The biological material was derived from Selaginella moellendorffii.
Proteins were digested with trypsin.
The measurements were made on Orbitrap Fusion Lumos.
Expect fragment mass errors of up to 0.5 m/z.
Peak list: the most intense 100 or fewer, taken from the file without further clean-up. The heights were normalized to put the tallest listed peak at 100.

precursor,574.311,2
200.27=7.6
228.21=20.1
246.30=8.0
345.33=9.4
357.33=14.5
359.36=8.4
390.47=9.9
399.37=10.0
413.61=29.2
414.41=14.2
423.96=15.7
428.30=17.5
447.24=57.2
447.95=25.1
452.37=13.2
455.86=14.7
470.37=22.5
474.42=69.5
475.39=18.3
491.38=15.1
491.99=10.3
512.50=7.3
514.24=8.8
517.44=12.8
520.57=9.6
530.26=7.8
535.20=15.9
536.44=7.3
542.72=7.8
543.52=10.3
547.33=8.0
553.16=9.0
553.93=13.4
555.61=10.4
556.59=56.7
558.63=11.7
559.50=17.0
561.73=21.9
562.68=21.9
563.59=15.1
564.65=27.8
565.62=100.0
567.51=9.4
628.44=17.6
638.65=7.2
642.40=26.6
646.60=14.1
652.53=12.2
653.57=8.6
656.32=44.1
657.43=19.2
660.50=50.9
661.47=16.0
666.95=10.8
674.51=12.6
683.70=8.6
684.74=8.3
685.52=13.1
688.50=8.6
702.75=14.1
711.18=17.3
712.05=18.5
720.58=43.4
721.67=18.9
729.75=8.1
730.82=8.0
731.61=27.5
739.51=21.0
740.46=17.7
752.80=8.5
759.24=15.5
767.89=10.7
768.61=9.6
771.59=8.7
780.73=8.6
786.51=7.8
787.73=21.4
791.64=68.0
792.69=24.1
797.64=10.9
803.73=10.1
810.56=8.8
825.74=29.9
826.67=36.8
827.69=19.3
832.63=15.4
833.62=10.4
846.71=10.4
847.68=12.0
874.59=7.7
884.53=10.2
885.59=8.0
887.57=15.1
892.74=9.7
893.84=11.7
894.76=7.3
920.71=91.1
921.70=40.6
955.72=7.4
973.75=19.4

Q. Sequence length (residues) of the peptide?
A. 10 residues long.

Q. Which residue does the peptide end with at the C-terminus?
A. R, that is, arginine.

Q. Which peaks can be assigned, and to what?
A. 200.27: a2, 228.21: b2, 345.33: y3, 357.33: b3, 428.30: b4, 474.42: y4, 475.39: y4 isotope, 565.62: parent-H2O++, 674.51: b6, 720.58: y6, 721.67: y6 isotope, 786.51: b7-NH3, 791.64: y7, 792.69: y7 isotope, 874.59: b8, 920.71: y8, 921.70: y8 isotope, 955.72: b9-H2O, 973.75: b9

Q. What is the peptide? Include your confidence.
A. NLEAFVEAVR
Conf.: confident, 99%
Other candidates: -

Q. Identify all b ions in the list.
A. b2, b3, b4, b6, b8 and b9.

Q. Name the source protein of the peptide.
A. Glycosyltransferase (SELMODRAFT_187154, D8TBQ9), residues 503 to 512; number of other genes with the same peptide: 1.

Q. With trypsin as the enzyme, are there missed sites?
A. None.